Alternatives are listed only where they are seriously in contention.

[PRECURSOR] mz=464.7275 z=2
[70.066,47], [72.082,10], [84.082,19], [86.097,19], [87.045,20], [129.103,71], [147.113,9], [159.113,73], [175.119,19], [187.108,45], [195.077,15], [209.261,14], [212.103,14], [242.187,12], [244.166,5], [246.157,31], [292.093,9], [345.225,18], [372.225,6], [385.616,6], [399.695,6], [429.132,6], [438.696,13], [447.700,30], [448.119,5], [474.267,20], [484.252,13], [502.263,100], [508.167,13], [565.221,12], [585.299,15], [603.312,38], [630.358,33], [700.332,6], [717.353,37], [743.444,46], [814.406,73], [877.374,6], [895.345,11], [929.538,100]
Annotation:
70.066 immonium P
72.082 immonium V
175.119 y1
195.077 b2-NH3
212.103 b2
246.157 y2
345.225 y3
474.267 y4
585.299 y5-H2O
603.312 y5
700.332 y6-NH3
717.353 y6
814.406 y7
Call: NPNEEVAR (prob. 0.99)
PTMs: none | Theoretical neutral mass: 927.4410 Da | Precursor mass error: -0.6 ppm | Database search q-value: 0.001

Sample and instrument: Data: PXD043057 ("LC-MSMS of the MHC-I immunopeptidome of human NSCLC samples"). Sample source (organism): Homo sapiens. A protease was not used on the sample before the peptides were measured. Spectrometer: orbitrap.